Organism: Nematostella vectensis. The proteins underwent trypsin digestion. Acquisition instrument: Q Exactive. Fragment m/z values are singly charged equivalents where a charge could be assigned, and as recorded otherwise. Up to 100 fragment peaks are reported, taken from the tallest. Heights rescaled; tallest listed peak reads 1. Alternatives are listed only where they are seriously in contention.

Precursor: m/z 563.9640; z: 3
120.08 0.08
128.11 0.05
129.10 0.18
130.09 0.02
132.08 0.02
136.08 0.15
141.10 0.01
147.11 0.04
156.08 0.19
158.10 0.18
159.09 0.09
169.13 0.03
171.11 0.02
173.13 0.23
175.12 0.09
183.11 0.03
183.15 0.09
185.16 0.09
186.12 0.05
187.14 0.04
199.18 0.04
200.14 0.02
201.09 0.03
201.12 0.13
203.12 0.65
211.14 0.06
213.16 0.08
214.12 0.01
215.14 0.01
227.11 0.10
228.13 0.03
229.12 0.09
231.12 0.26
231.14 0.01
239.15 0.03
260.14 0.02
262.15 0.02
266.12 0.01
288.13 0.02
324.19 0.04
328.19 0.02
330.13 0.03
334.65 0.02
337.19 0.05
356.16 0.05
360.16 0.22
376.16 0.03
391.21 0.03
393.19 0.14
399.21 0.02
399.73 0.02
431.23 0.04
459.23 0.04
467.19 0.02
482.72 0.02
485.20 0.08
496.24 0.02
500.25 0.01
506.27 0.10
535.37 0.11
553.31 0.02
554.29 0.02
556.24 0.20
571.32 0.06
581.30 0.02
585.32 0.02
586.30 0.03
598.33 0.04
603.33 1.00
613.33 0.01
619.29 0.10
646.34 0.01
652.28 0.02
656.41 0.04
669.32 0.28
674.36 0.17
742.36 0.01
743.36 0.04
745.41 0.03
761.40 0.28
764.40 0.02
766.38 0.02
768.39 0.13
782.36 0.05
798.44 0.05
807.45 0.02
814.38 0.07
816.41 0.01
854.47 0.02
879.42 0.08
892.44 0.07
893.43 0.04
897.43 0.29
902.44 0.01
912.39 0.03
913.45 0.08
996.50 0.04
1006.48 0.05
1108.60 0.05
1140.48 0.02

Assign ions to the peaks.
ion	m/z
a2+	173.13
y1+	175.12
b2-H2O+	183.11
b2+	201.12
y2+	262.15
y3-NH3+	376.16
b7-NH3++	391.21
y3+	393.19
b7++	399.73
b9-NH3++	500.25
y4+	506.27
b5-H2O+	553.31
b5-NH3+	554.29
b5+	571.32
y5-H2O+	585.32
y5-NH3+	586.30
y5+	603.33
y6+	674.36
y7+	761.40
y8+	892.44
y9+	1006.48

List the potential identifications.
- SLKQNLNMSAPIMSR	0.99

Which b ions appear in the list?
b2, b5 and b7.

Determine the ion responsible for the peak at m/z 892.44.
The peak at m/z 892.44 is assigned to y8+, which represents the last 8 residues (MSAPIMSR), charge 1+.

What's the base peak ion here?
That's y5+ at m/z 603.33, in other words the last 5 residues (PIMSR), charge 1+.